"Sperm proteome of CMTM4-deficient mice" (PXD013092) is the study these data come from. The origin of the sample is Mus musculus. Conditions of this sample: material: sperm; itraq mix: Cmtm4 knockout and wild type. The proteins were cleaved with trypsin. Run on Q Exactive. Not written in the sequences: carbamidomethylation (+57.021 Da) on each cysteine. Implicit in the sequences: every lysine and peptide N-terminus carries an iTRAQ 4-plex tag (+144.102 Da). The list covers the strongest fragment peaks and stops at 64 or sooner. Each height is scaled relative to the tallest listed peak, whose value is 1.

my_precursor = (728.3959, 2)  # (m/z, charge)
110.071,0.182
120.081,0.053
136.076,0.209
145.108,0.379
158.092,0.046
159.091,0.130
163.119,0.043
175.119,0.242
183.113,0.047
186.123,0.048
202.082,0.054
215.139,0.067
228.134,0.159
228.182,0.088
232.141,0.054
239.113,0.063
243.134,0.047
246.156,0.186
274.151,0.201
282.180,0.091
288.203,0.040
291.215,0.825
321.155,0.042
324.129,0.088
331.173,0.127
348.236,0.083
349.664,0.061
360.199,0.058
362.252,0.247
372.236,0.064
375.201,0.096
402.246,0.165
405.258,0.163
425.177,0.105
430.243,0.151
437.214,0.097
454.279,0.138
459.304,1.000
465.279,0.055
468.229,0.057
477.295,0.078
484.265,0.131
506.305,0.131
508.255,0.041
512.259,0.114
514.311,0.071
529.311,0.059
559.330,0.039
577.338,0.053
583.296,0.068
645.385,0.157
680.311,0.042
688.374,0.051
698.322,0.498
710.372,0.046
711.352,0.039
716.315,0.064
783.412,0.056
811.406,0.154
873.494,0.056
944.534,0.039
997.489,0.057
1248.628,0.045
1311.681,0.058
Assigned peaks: 110.071 [imm. H], 145.108 [cleaved tag], 159.091 [imm. W], 239.113 [internal-TH], 246.156 [a1], 274.151 [b1], 291.215 [y1], 324.129 [internal-HAD], 349.664 [b5(2+)], 362.252 [y2], 375.201 [b2], 425.177 [internal-THAD], 437.214 [internal-HADL], 459.304 [y3], 484.265 [a3], 512.259 [b3], 583.296 [b4], 645.385 [y4], 680.311 [b5-H2O], 698.322 [b5], 783.412 [a6], 811.406 [b6], 873.494 [y6], 944.534 [y7], 997.489 [b7]
Best match: ETHADLWPAK (confidence 99%)
Matched intensity: 61%; Backbone bonds with an ion: 9 of 9; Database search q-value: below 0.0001; Precursor neutral mass: 1454.777 Da; Stretches of unproven order: none